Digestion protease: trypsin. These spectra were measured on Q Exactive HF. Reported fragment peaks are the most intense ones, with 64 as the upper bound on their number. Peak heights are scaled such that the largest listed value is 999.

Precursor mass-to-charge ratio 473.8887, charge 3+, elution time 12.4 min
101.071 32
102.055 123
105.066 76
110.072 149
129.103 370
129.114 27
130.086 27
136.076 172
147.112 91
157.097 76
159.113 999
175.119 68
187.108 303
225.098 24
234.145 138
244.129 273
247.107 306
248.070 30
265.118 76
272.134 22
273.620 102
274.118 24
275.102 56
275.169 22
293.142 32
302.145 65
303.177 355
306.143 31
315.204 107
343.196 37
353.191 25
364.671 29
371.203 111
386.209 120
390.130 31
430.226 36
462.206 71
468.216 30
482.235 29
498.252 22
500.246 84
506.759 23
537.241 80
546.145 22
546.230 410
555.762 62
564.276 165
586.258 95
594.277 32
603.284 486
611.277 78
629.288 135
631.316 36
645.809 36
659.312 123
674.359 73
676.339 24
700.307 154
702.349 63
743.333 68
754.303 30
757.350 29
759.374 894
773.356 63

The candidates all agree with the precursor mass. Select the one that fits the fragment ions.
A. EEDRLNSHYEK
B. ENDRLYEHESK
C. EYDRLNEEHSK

C
The counts of b and y ions that match are 3 for A, 5 for B and 9 for C.

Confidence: near certain
Annotation:
| m/z | ion |
|---|---|
| 102.055 | a1 |
| 110.072 | immonium H |
| 129.103 | y1-H2O |
| 129.114 | immonium R |
| 130.086 | y1-NH3 |
| 136.076 | immonium Y |
| 147.112 | y1 |
| 234.145 | y2 |
| 265.118 | a2 |
| 273.620 | b4-H2O(2+) |
| 275.102 | b2-H2O |
| 306.143 | y5-H2O(2+) |
| 353.191 | y3-H2O |
| 371.203 | y3 |
| 390.130 | b3-H2O |
| 468.216 | precursor-NH3(3+) |
| 482.235 | y4-H2O |
| 498.252 | y8-NH3(2+) |
| 500.246 | y4 |
| 506.759 | y8(2+) |
| 546.230 | b4-H2O |
| 555.762 | y9-NH3(2+) |
| 564.276 | y9(2+) |
| 611.277 | y5-H2O |
| 629.288 | y5 |
| 645.809 | y10(2+) |
| 659.312 | b5-H2O |
| 743.333 | y6 |
| 773.356 | b6-H2O |
Likely also present: SVGVQGDQR (2+), giving y1 175.119, b2 187.108, b3 244.129, y2 303.177, b4 343.196, y5 603.284, y6 702.349, y7 759.374